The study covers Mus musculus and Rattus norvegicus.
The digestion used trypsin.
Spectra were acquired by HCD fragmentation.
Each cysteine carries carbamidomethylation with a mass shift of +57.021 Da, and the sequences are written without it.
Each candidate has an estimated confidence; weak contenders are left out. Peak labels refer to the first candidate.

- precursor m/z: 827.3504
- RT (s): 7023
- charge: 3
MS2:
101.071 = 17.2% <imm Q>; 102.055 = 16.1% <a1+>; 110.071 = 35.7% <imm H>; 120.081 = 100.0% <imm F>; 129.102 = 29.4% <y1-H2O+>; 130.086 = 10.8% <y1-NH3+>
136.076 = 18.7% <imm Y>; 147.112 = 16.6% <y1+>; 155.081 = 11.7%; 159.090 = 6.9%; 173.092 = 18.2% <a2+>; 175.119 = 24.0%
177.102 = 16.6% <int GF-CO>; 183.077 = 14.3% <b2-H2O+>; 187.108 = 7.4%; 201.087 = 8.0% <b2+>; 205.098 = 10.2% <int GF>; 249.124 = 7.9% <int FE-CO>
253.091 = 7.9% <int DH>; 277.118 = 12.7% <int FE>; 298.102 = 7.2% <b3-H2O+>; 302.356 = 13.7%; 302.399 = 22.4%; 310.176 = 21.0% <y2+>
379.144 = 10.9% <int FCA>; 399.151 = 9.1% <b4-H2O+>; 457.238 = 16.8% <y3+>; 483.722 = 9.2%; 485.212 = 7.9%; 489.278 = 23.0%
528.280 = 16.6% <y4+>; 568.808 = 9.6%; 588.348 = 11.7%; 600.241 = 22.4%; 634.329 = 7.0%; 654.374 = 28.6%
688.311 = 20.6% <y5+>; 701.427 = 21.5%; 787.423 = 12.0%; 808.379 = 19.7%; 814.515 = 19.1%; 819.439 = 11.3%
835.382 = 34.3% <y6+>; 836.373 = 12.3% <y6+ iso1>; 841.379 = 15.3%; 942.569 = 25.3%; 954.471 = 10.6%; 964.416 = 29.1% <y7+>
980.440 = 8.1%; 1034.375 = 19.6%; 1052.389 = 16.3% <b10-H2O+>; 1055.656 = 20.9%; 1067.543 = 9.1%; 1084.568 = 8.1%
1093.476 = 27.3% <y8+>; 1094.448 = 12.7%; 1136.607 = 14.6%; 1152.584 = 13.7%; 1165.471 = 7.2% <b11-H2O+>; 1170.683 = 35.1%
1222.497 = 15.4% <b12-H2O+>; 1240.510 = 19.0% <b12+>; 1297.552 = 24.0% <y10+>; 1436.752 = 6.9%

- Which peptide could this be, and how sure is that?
  EADTDDHQGTLGFEEFCAFYK
Conf.: high, 99%
Close rivals: none found

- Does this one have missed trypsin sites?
  None.

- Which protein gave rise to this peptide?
  1-phosphatidylinositol 4,5-bisphosphate phosphodiesterase eta-2 (Plch2, A2AP18, Mus musculus), residues 290 to 310; it is shared, with other genes numbering 1.

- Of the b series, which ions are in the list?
  b2 and b12.